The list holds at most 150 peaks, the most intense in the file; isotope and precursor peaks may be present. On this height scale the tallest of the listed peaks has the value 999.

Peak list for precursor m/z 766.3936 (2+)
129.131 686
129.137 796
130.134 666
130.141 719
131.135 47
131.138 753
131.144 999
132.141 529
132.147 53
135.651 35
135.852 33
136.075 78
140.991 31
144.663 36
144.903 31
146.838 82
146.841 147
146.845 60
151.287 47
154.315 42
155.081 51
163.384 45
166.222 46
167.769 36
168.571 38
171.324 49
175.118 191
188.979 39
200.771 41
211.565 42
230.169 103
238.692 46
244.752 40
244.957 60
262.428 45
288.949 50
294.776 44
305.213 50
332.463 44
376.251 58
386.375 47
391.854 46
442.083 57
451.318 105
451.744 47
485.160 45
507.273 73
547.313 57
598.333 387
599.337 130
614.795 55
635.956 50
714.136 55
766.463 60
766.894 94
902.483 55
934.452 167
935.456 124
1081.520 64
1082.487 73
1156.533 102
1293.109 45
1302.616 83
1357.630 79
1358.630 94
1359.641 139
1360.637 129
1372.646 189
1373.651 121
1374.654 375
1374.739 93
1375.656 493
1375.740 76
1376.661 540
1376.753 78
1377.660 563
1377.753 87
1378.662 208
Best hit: [TMTpro]-AGNSQGDFYIR
Confidence: very strong
Molecular formula: C61[13C]7H103N17[15N]2O21
Calculated monoisotopic mass: 1530.7751 Da
Share of listed intensity explained: 55%
Bonds covered: 5 of 10
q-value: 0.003
From protein: EGF-containing fibulin-like extracellular matrix protein 2 (EFEMP2, O95967)
Observed mass: 1530.773 Da
Order not fixed by the main ion series: G2-N3, S4-D7, Y9-I10
Peak labels:
y1: 175.118
y4: 598.333
y10: 1156.533
b1: 376.251
b3: 547.313
b7: 934.452
b8: 1081.520
y9-17: 1082.487
Y immonium: 136.075
tag ion: 305.213
reporter ion: 129.131
reporter ion: 129.137
reporter ion: 130.134
reporter ion: 130.141
reporter ion: 131.135
reporter ion: 131.138
reporter ion: 131.144
reporter ion: 132.141
reporter ion: 132.147
y4 iso1: 599.337
b7 iso1: 935.456

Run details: Derived from Homo sapiens. Conditions of this sample: strain: IMR-90; material: lung fibroblast culture supernatant (secretome); method: TMT multiplexed, Orbitrap Fusion Lumos; extract: tryptic peptides. The digest was prepared with trypsin.